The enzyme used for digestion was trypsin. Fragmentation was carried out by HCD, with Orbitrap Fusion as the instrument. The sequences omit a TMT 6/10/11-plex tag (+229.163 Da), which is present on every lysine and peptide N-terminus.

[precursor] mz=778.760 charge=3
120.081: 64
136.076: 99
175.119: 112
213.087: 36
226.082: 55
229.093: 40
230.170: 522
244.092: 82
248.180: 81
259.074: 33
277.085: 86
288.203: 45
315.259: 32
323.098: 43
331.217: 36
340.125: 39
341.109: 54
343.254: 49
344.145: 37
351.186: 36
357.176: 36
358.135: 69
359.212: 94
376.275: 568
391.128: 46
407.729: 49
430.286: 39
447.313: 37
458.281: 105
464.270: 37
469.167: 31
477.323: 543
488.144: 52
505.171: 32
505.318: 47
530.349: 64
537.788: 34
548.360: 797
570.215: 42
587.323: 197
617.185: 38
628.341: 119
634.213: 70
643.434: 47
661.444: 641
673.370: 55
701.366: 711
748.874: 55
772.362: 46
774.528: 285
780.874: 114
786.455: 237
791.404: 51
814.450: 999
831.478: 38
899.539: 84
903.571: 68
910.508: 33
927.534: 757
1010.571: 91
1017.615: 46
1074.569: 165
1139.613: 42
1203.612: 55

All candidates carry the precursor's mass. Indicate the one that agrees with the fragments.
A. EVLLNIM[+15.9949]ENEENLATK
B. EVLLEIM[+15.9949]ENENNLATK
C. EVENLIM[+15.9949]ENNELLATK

The answer is EVENLIM[+15.9949]ENNELLATK, option C. Matches among the b and y ions: 6 for A, 6 for B and 15 for C.

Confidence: 99%
Labelled peaks: 226.082: internal-EN-H2O, 229.093: internal-NN, 230.170: intact tag, 244.092: internal-EN, 259.074: internal-M[+15.9949]E-H2O, 277.085: internal-M[+15.9949]E, 331.217: a1, 340.125: internal-ENN-H2O, 357.176: internal-ENL, 358.135: internal-ENN, 359.212: b1, 376.275: y1, 391.128: internal-M[+15.9949]EN, 430.286: a2, 458.281: b2, 477.323: y2, 505.171: internal-M[+15.9949]ENN, 530.349: y3-H2O, 548.360: y3, 587.323: b3, 643.434: y4-H2O, 661.444: y4, 673.370: a4, 701.366: b4, 774.528: y5, 786.455: a5, 814.450: b5, 899.539: a6, 903.571: y6, 910.508: b6-NH3, 927.534: b6, 1010.571: b7-CH4SO, 1017.615: y7, 1074.569: b7, 1139.613: b8-CH4SO, 1203.612: b8